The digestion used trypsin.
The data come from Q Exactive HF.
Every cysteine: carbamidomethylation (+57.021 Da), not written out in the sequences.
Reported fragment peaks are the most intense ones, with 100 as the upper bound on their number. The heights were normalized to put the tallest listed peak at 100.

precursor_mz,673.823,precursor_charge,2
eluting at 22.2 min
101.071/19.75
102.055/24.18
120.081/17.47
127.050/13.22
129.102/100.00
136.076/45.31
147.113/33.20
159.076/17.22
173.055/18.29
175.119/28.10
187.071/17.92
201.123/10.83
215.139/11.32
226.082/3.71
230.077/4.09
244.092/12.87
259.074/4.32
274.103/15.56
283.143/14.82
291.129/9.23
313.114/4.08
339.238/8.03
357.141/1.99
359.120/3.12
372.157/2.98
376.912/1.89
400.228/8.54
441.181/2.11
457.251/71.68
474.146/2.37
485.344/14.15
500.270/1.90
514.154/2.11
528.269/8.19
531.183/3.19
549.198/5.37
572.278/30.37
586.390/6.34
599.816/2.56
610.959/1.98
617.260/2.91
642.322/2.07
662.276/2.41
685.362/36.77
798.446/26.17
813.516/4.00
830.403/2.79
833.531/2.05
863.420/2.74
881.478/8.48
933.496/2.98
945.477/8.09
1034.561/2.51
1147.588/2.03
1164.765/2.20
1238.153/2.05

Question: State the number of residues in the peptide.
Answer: It has 12 residues.

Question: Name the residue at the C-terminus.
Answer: Arginine (R).

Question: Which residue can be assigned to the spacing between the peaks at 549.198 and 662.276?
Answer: The peaks are 113.078 apart, matching leucine or isoleucine (L/I) with residue mass 113.084.

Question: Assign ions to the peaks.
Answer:
175.119,y(1)
400.228,y(3)
457.251,y(4)
572.278,y(5)
685.362,y(6)
798.446,y(7)
945.477,y(8)
159.076,b(2)
274.103,b(3)
549.198,b(5)
662.276,b(6)
881.478,y(8)-CH4SO
528.269,y(9)-H2O^2
531.183,b(5)-H2O
101.071,Q immonium

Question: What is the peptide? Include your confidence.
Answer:
1. TGDQM[+15.9949]ILDGPQR [99%]

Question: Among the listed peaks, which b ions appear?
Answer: b2, b3, b5 and b6.

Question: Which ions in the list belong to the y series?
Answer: y1, y3, y4, y5, y6, y7 and y8.

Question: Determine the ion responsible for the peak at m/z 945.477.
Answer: The m/z 945.477 peak is y(8), meaning the last 8 residues (MILDGPQR), charge 1+.